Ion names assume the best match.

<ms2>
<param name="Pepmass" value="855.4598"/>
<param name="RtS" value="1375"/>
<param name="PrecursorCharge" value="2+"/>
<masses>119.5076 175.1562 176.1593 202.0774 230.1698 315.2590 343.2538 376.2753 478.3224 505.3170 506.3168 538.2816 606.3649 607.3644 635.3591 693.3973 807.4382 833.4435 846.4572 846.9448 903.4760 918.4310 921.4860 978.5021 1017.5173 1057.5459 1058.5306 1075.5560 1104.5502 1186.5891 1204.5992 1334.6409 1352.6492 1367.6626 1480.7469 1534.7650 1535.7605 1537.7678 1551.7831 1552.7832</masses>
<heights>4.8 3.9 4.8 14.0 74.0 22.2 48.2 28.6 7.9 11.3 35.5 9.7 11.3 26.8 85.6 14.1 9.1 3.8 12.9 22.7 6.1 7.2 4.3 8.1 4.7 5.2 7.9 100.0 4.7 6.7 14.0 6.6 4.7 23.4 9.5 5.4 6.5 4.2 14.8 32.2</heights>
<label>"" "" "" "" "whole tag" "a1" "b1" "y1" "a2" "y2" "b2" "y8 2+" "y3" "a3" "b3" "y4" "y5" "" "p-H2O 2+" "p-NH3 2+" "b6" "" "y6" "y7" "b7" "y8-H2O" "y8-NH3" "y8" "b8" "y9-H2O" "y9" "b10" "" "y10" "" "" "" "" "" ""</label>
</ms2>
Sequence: (tmt)-LYEPGNNSTEK(tmt)
Confidence in the match: confident, 99%
Modified residues: a TMT 6/10/11-plex tag on the N-terminus and a TMT 6/10/11-plex tag on K11 | Monoisotopic mass: 1708.9038 Da | Precursor mass error: +0.8 ppm | Intensity explained: 84% | Bonds covered: 10 of 10 | Protein match: Replication-associated recombination protein A (EU348_09250, A0A411DLZ3) | Residues: 401-411 | Measured neutral mass: 1708.905 Da

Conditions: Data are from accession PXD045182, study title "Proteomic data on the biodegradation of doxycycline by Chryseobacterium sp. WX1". Sampled organism(s): Chryseobacterium sp. P567. Proteins were digested with trypsin. The mass spectrometer used was Orbitrap Exploris 480, with HCD as the fragmentation method.